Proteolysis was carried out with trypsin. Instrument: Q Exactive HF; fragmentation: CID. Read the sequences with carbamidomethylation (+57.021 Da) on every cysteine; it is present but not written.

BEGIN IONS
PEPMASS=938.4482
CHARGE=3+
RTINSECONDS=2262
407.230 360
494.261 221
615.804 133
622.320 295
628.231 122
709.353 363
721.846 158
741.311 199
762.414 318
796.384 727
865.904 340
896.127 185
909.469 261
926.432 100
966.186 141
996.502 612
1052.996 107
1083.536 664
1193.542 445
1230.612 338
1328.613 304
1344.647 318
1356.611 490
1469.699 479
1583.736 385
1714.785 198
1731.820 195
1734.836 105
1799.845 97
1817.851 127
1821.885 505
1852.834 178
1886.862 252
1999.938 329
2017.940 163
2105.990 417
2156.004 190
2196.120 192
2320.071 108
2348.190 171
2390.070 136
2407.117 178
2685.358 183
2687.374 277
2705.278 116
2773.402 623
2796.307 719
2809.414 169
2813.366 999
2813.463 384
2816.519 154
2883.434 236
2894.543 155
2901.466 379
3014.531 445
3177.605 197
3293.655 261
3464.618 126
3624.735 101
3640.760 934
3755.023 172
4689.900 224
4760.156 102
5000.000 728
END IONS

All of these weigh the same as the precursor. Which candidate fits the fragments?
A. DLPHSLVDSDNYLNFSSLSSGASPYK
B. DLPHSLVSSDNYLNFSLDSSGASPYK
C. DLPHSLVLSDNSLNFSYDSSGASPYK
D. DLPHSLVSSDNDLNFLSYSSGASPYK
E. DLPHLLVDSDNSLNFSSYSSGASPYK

A, which is DLPHSLVDSDNYLNFSSLSSGASPYK. Matched b and y ions: 23 for A, 11 for B, 10 for C, 10 for D and 9 for E.

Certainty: 99%
What each peak is: 407.230 is y3 | 494.261 is y4 | 622.320 is y6 | 709.353 is y7 | 796.384 is y8 | 909.469 is y9 | 996.502 is y10 | 1083.536 is y11 | 1230.612 is y12 | 615.804 is y12^2 | 1344.647 is y13 | 1734.836 is y16 | 762.414 is b7 | 1193.542 is b11 | 1356.611 is b12 | 1469.699 is b13 | 1583.736 is b14 | 865.904 is b15^2 | 1817.851 is b16 | 2017.940 is b18 | 1052.996 is b19^2 | 2320.071 is b22 | 2407.117 is b23 | 1886.862 is b17-18 | 1999.938 is b18-18 | 2390.070 is b23-17 | 1328.613 is a12